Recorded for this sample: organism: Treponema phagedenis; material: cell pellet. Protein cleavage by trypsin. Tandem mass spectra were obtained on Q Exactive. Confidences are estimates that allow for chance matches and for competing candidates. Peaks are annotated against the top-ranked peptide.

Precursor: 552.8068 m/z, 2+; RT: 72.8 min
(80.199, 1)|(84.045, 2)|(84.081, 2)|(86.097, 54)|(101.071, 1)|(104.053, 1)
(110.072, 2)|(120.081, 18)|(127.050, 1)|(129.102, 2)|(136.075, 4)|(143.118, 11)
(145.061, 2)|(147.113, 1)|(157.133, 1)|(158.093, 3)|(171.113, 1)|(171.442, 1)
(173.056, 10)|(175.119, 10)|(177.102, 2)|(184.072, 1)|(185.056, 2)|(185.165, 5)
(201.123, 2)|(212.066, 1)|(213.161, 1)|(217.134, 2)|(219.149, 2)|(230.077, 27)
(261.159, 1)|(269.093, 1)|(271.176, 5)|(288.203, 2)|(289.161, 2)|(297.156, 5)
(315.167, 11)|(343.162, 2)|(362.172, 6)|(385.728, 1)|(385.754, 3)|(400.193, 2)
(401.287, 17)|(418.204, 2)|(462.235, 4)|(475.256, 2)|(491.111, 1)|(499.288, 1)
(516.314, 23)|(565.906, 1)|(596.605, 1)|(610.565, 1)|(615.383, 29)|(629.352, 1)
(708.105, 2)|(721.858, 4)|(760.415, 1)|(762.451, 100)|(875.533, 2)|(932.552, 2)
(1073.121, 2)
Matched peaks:
y1 175.12
y2 288.20
y3 401.29
y4 516.31
y5 615.38
y6 762.45
y7 875.53
y8 932.55
b2 173.06
b3 230.08
b4 343.16
y1-NH3 158.09
y2-NH3 271.18
y4-NH3 499.29
b3-H2O 212.07
a2 145.06
a4 315.17
int(GI-CO) 143.12
int(GI) 171.11
int(IF) 261.16
int(FVD) 362.17
int(IFVD) 475.26
imm L/I 86.10
imm F 120.08
Sequence: N[Deamidated]GGIFVDIIR
Conf.: secure
Alternative assignments: none close
Modified residues: deamidation on N1 | Molecular formula: C50H81N13O15 | Mass error: +1.4 ppm | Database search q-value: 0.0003 | Measured neutral mass: 1103.599 Da